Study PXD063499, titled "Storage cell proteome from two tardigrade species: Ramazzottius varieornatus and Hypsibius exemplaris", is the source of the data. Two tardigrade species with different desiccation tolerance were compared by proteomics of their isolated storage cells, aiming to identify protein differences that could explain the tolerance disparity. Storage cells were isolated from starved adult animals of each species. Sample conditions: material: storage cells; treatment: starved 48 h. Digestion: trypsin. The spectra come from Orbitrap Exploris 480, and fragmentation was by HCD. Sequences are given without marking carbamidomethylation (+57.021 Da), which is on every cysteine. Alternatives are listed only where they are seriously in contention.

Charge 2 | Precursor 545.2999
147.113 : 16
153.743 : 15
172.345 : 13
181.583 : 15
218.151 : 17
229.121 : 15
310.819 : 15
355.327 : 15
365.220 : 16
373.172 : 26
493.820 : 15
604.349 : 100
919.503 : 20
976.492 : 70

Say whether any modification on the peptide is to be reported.
No, nothing to report.

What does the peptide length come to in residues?
The peptide is 11 residues long.

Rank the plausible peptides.
LGSDLPAAFAK
Probability: 99%

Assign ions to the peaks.
147.113: y1 | 218.151: y2 | 229.121: internal-DL | 365.220: y3 | 373.172: b4 | 604.349: y6 | 919.503: y9

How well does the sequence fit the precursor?
The theoretical m/z is 545.3006, which gives an error of -1.2 ppm.

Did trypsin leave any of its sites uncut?
Missed sites: 0.

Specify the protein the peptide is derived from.
Vitellogenin-6 (BV898_08330, A0A1W0WQU7, Hypsibius exemplaris), residues 1266 to 1276.